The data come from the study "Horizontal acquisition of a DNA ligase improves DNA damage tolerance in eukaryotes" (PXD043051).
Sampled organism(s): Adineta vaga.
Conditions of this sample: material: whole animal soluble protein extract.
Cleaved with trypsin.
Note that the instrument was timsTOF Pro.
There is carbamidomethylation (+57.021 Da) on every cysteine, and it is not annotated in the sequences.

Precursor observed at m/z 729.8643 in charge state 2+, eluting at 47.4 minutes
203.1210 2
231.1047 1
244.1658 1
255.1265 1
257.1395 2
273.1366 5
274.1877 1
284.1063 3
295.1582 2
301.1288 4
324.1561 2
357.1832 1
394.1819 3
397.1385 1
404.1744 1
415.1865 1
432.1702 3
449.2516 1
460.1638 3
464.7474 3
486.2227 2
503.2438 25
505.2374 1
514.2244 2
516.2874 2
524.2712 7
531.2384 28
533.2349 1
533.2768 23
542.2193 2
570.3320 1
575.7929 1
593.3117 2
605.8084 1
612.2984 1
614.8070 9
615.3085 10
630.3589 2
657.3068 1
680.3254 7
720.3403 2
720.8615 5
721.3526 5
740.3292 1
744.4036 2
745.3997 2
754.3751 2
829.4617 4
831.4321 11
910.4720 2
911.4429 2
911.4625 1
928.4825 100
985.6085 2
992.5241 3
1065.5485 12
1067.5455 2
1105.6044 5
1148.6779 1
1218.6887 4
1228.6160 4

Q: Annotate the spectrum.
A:
274.1877	y2 +VR
630.3589	y5 +NEL
744.4036	y6 +N
831.4321	y7 +S
928.4825	y8 +P
464.7474	y8(2+)
1065.5485	y9 +H
533.2768	y9(2+)
1228.6160	y10 +Y
614.8070	y10(2+)
680.3254	y11(2+) +M
394.1819	b3 +VMY
531.2384	b4 +H
415.1865	b7(2+) +PSN
910.4720	y8-H2O
911.4625	y8-NH3
524.2712	y9-H2O(2+)
605.8084	y10-H2O(2+)
203.1210	a2
503.2438	a4
720.8615	parent-H2O(2+)
721.3526	parent-NH3(2+)
273.1366	YH-CO internal
301.1288	YH internal
432.1702	MYH internal
542.2193	PSNNE internal
615.3085	y10(2+) iso1

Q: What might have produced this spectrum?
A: VMYHPSNNELVR
Chance of being right: 0.99

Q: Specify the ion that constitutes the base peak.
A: The m/z 928.4825 peak is y8, meaning the last 8 residues (PSNNELVR), charge 1+.